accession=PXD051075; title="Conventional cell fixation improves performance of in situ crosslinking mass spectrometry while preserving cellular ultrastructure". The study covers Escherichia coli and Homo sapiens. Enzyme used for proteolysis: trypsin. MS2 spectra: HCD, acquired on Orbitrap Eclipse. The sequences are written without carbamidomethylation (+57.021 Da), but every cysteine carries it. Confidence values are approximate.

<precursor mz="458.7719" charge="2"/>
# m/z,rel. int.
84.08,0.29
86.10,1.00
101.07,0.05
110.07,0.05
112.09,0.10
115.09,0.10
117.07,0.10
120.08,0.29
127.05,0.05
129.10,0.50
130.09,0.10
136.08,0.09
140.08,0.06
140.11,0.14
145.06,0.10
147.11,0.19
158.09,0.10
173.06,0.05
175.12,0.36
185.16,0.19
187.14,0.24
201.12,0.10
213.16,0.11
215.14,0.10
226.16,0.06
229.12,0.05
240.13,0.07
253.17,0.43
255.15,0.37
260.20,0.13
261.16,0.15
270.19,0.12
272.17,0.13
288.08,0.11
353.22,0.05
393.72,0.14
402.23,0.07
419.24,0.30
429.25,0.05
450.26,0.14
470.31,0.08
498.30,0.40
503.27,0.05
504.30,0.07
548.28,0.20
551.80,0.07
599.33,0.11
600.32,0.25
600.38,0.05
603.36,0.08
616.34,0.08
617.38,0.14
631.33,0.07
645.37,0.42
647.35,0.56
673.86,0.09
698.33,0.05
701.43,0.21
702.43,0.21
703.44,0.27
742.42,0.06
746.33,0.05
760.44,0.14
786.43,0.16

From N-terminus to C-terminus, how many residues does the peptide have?
Its length is 7 residues.

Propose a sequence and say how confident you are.
LRVEFPR - 0.99

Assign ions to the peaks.
* 86.10 = Imm-L/I
* 112.09 = Imm-R-NH3
* 120.08 = Imm-F
* 158.09 = y1-NH3+
* 175.12 = y1+
* 201.12 = internal-VE-CO
* 229.12 = internal-VE
* 253.17 = b2-NH3+
* 255.15 = y2-NH3+
* 270.19 = b2+
* 272.17 = y2+
* 393.72 = y6-NH3++
* 402.23 = y6++
* 419.24 = y3+
* 450.26 = p-NH3++
* 470.31 = a4+
* 498.30 = b4+
* 548.28 = y4+
* 617.38 = a5+
* 645.37 = b5+
* 647.35 = y5+
* 742.42 = b6+
* 786.43 = y6-NH3+